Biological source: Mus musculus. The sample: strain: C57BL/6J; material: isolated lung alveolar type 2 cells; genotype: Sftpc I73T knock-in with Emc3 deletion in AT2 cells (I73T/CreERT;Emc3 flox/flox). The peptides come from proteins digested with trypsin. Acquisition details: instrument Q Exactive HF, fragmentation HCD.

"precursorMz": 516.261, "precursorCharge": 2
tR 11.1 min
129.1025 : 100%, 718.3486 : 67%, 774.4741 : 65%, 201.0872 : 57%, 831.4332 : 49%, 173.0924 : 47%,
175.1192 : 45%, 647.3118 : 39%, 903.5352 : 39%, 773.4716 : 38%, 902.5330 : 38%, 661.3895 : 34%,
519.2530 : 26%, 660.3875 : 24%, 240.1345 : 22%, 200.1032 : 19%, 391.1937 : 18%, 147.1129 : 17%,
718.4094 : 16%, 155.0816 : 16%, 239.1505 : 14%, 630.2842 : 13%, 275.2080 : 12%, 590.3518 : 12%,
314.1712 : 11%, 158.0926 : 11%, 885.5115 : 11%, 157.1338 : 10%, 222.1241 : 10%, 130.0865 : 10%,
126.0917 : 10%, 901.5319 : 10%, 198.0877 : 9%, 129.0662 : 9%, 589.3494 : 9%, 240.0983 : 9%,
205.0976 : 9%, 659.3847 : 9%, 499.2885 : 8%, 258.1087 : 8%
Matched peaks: 718.3486 = y(6), 201.0872 = b(2), 831.4332 = y(7), 173.0924 = a(2), 175.1192 = y(1), 647.3118 = y(5), 519.2530 = y(4), 391.1937 = y(3), 630.2842 = y(5)-NH3, 314.1712 = b(3), 158.0926 = y(1)-NH3
ID: AELAQQSER [firm]
PTMs: none | Matched intensity: 39% | Backbone bonds with an ion: 6 of 8 | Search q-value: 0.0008 | Source protein: Ciliary rootlet coiled-coil protein 2 (Crocc2, F6XLV1) | Position in protein: 553-561 | Precursor neutral mass: 1030.507 Da | Residues whose order the peaks leave open: A1-E2, S7-E8